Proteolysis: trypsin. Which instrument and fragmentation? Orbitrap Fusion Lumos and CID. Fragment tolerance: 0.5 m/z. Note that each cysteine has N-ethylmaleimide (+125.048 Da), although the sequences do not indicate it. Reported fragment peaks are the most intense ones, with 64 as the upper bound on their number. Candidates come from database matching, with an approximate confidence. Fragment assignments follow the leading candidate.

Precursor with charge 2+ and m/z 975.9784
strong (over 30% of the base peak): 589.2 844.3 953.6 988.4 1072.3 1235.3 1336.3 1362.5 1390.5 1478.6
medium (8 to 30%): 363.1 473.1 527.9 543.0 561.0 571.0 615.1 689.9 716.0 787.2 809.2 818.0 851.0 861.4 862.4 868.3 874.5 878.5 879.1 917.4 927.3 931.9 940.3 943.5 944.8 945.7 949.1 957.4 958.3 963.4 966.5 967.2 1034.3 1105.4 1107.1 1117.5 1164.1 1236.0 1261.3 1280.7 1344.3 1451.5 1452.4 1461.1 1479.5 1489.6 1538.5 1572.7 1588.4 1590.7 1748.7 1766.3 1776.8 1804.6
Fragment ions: 917.4 [y8] | 988.4 [y9] | 1117.5 [y10] | 1478.6 [y13] | 818.0 [y14++] | 868.3 [y15++] | 473.1 [b4] | 963.4 [b8] | 1034.3 [b9] | 1390.5 [b12] | 1489.6 [b13] | 1590.7 [b14] | 1776.8 [b16] | 1572.7 [b14-H2O] | 1748.7 [a16] | 967.2 [p-H2O++] | 1479.5 [y13 isotope]
Call: SQTRPTYEAVQEVTGER
Reliability: confident
Other candidates: none close
Chemical formula: C81H131N25O31
Calculated mass: 1949.9443 Da
Error: -1.0 ppm
Backbone bonds with an ion: 10 of 16
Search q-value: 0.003
Measured neutral mass: 1949.942 Da